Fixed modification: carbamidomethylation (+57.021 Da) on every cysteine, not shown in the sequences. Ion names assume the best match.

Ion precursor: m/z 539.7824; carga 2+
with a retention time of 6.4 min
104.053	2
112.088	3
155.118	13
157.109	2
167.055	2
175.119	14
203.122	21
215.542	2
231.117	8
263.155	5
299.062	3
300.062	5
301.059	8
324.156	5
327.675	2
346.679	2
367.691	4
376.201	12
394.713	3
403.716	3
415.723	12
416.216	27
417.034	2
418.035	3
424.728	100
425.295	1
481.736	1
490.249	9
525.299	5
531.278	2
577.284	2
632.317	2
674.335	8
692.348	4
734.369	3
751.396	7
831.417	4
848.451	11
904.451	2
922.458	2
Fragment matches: 175.119 is y1; 525.299 is y4; 263.155 is y4²⁺; 327.675 is y5²⁺; 751.396 is y6; 376.201 is y6²⁺; 848.451 is y7; 424.728 is y7²⁺; 490.249 is y8²⁺; 231.117 is b2; 904.451 is b8; 157.109 is y1-H2O; 734.369 is y6-NH3; 367.691 is y6-NH3²⁺; 831.417 is y7-NH3; 415.723 is y7-H2O²⁺; 416.216 is y7-NH3²⁺; 481.736 is y8-NH3²⁺; 203.122 is a2; 324.156 is PPE internal; 577.284 is PEHGR internal; 674.335 is PPEHGR internal; 104.053 is M immonium; 112.088 is R-NH3 immonium
Shortlist:
#1 VMPPEHGRR (0.99)
Mods: none
Calculated monoisotopic mass: 1077.5502 Da
Precursor error: +0.1 ppm

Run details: Origin (species): Frankia alni ACN14a. Sample details: strain: ACN14a. For digestion, trypsin was used. The instrument used was Q Exactive.